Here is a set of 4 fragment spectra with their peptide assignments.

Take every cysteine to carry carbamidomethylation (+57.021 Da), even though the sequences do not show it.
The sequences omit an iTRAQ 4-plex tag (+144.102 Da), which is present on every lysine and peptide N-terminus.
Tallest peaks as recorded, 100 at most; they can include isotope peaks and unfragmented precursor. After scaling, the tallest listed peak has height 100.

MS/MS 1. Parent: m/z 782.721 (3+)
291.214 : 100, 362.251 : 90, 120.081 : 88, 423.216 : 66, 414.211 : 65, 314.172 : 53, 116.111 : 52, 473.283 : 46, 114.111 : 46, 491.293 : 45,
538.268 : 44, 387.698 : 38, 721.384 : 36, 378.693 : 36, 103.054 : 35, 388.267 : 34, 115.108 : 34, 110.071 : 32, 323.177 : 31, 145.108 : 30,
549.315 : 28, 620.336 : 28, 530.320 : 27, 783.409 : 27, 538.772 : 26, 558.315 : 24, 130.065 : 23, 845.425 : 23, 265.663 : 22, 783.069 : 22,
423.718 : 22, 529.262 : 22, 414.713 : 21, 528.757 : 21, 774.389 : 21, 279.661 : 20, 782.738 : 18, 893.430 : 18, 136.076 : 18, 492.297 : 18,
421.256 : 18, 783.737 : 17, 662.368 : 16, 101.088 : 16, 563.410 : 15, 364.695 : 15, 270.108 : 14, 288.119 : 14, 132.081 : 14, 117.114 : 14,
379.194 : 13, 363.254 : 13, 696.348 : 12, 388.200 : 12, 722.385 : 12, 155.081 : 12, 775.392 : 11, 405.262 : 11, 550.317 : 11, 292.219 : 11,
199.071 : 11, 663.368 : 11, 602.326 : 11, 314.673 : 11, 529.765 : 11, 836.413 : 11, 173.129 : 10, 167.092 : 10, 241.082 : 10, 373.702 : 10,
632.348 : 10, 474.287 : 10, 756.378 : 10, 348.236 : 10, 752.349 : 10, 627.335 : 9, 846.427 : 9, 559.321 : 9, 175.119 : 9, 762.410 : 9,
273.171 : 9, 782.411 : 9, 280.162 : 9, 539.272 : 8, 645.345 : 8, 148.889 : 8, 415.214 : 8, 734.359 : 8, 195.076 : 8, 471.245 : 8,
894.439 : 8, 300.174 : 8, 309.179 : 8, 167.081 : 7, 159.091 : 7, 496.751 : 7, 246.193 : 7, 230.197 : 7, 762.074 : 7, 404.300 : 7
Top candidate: LYHSEAFTVNFGDTEEAK
Confidence: very strong
Not ruled out: -
Ions assigned: 291.214 (y1); 362.251 (y2); 491.293 (y3); 620.336 (y4); 721.384 (y5); 836.413 (y6); 893.430 (y7); 421.256 (b2); 558.315 (b3); 279.661 (b3^2); 645.345 (b4); 323.177 (b4^2); 774.389 (b5); 387.698 (b5^2); 845.425 (b6); 423.216 (b6^2); 496.751 (b7^2); 473.283 (y3-H2O); 602.326 (y4-H2O); 627.335 (b4-H2O); 314.172 (b4-H2O^2); 756.378 (b5-H2O); 378.693 (b5-H2O^2); 414.211 (b6-H2O^2); 538.268 (b8-H2O^2); 230.197 (a1); 530.320 (a3); 270.108 (SEA-H2O internal); 288.119 (SEA internal); 110.071 (imm H); 120.081 (imm F); 136.076 (imm Y); 145.108 (cleaved tag); 114.111 (tag reporter); 115.108 (tag reporter); 116.111 (tag reporter); 117.114 (tag reporter); 280.162 (b3^2 M+1); 292.219 (y1 M+1); 314.673 (b4-H2O^2 M+1); 363.254 (y2 M+1); 379.194 (b5-H2O^2 M+1); 388.200 (b5^2 M+1); 414.713 (b6-H2O^2 M+1); 415.214 (b6-H2O^2 M+2); 423.718 (b6^2 M+1); 474.287 (y3-H2O M+1); 492.297 (y3 M+1); 538.772 (b8-H2O^2 M+1); 539.272 (b8-H2O^2 M+2); 559.321 (b3 M+1); 722.385 (y5 M+1); 775.392 (b5 M+1); 846.427 (b6 M+1); 894.439 (y7 M+1)

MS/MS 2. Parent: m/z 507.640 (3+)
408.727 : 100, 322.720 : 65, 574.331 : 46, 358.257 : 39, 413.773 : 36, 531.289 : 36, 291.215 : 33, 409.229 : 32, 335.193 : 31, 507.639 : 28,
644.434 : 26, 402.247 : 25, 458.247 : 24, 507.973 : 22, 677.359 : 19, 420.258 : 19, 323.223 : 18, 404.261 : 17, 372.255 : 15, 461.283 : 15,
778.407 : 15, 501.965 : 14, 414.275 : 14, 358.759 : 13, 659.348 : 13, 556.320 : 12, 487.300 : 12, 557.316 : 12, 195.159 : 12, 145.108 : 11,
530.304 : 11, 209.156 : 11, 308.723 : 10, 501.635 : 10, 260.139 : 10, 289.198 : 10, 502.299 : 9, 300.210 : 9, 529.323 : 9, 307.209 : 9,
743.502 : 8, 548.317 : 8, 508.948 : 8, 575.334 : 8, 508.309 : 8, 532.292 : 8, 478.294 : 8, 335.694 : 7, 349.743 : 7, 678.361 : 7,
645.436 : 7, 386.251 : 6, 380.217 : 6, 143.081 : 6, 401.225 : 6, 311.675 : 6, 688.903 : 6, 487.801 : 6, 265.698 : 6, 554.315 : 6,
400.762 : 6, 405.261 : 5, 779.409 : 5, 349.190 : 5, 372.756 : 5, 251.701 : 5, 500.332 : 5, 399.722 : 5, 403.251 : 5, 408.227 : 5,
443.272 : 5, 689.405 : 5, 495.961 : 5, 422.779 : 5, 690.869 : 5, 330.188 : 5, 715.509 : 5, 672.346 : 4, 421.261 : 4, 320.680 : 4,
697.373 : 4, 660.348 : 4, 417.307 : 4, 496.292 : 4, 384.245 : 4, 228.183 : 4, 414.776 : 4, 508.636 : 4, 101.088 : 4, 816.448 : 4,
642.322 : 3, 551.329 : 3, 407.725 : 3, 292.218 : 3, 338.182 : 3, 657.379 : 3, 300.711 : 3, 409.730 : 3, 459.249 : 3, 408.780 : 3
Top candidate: KLNVTEQEK
Confidence: very strong
Not ruled out: -
Ions assigned: 291.215 (y1); 420.258 (y2); 548.317 (y3); 677.359 (y4); 778.407 (y5); 417.307 (b1); 209.156 (b1^2); 265.698 (b2^2); 644.434 (b3); 322.720 (b3^2); 743.502 (b4); 372.255 (b4^2); 422.779 (b5^2); 487.300 (b6^2); 551.329 (b7^2); 402.247 (y2-H2O); 530.304 (y3-H2O); 531.289 (y3-NH3); 659.348 (y4-H2O); 413.773 (b5-H2O^2); 478.294 (b6-H2O^2); 715.509 (a4); 501.635 (parent-H2O^3); 501.965 (parent-NH3^3); 507.639 (parent^3); 145.108 (cleaved tag); 292.218 (y1 M+1); 323.223 (b3^2 M+1); 372.756 (b4^2 M+1); 403.251 (y2-H2O M+1); 414.275 (b5-H2O^2 M+1); 414.776 (b5-H2O^2 M+2); 421.261 (y2 M+1); 487.801 (b6^2 M+1); 502.299 (parent-NH3^3 M+1); 507.973 (parent^3 M+1); 508.309 (parent^3 M+2); 532.292 (y3-NH3 M+1); 645.436 (b3 M+1); 660.348 (y4-H2O M+1); 678.361 (y4 M+1); 779.409 (y5 M+1)

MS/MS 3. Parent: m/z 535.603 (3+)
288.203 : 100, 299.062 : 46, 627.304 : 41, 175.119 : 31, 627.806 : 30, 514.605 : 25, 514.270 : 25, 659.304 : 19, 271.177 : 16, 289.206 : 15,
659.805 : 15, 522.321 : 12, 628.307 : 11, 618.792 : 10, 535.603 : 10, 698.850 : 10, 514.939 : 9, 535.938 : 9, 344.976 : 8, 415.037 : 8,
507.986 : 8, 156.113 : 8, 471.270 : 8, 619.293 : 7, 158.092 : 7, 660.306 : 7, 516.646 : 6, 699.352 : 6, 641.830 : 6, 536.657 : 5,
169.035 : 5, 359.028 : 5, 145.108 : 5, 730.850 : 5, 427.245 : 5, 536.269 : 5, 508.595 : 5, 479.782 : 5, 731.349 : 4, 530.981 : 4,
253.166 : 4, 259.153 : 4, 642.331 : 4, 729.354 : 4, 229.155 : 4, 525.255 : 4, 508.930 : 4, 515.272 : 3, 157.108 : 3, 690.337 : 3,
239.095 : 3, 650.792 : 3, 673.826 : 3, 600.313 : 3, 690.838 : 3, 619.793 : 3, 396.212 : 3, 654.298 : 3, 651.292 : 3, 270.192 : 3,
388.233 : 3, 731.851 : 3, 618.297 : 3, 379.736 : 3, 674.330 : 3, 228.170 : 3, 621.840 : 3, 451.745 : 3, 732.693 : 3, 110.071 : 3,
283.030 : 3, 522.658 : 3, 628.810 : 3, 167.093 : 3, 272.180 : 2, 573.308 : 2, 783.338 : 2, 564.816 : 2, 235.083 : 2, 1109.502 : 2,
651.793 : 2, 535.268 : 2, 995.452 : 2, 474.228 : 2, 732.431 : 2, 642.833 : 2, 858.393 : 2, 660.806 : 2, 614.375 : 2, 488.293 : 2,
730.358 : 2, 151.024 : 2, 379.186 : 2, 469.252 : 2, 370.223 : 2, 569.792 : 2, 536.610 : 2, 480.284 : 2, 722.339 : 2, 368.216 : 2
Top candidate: NHEEEM[+15.9949]KDLR
Confidence: very strong
Not ruled out: -
Ions assigned: 175.119 (y1); 288.203 (y2); 673.826 (y9^2); 259.153 (b1); 396.212 (b2); 525.255 (b3); 654.298 (b4); 783.338 (b5); 659.304 (b8^2); 157.108 (y1-H2O); 158.092 (y1-NH3); 270.192 (y2-H2O); 271.177 (y2-NH3); 641.830 (y9-CH4SO^2); 379.186 (b2-NH3); 650.792 (b8-NH3^2); 368.216 (a2); 514.270 (parent-CH4SO^3); 535.603 (parent^3); 535.268 (M[+15.9949]KD internal); 110.071 (imm H); 145.108 (cleaved tag); 272.180 (y2-NH3 M+1); 289.206 (y2 M+1); 514.605 (parent-CH4SO^3 M+1); 514.939 (parent-CH4SO^3 M+2); 515.272 (parent-CH4SO^3 M+3); 535.938 (parent^3 M+1); 536.269 (parent^3 M+2); 642.331 (y9-CH4SO^2 M+1); 642.833 (y9-CH4SO^2 M+2); 651.292 (b8-NH3^2 M+1); 651.793 (b8-NH3^2 M+2); 659.805 (b8^2 M+1); 660.306 (b8^2 M+2); 660.806 (b8^2 M+3); 674.330 (y9^2 M+1)

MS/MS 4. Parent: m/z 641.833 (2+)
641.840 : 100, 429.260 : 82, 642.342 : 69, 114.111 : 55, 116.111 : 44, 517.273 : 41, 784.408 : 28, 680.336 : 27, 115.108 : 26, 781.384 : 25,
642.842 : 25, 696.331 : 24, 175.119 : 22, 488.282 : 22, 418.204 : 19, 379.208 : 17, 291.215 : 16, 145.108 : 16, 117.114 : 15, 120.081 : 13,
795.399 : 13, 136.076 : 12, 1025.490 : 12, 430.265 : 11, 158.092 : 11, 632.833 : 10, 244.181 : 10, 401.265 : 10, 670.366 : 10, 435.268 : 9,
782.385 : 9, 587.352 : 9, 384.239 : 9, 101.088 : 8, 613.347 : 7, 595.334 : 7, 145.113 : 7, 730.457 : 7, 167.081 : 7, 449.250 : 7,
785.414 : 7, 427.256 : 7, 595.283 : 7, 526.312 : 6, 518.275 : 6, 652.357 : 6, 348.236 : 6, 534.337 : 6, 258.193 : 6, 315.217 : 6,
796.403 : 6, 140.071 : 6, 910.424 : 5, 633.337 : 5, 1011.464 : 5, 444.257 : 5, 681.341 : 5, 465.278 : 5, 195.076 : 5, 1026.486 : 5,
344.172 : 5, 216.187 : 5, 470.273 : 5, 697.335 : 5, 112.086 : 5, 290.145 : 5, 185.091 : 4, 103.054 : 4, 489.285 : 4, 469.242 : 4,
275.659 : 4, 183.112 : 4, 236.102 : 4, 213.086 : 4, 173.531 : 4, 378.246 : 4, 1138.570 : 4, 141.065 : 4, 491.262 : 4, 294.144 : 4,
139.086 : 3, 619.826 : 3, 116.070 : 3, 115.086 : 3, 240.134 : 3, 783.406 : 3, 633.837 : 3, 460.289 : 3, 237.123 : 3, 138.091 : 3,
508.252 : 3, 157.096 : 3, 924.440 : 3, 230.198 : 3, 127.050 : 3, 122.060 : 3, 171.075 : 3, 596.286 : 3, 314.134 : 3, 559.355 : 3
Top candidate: ITEVTSEGFR
Confidence: strong
Not ruled out: -
Ions assigned: 175.119 (y1); 379.208 (y3); 508.252 (y4); 595.283 (y5); 696.331 (y6); 795.399 (y7); 924.440 (y8); 1025.490 (y9); 258.193 (b1); 488.282 (b3); 587.352 (b4); 158.092 (y1-NH3); 470.273 (b3-H2O); 230.198 (a1); 460.289 (a3); 559.355 (a4); 632.833 (parent-H2O^2); 641.840 (parent^2); 112.086 (imm R-NH3); 120.081 (imm F); 145.108 (cleaved tag); 114.111 (tag reporter); 115.108 (tag reporter); 116.111 (tag reporter); 117.114 (tag reporter); 489.285 (b3 M+1); 596.286 (y5 M+1); 633.337 (parent-H2O^2 M+1); 633.837 (parent-H2O^2 M+2); 642.342 (parent^2 M+1); 642.842 (parent^2 M+2); 697.335 (y6 M+1); 796.403 (y7 M+1); 1026.486 (y9 M+1)

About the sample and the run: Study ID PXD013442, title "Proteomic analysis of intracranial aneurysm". The biological material was derived from Homo sapiens. The sample: material: brain vessel tissue; groups in itraq mix: control and three intracranial aneurysm subgroups (pooled). The digest was prepared with trypsin. Acquisition: HCD on LTQ Orbitrap.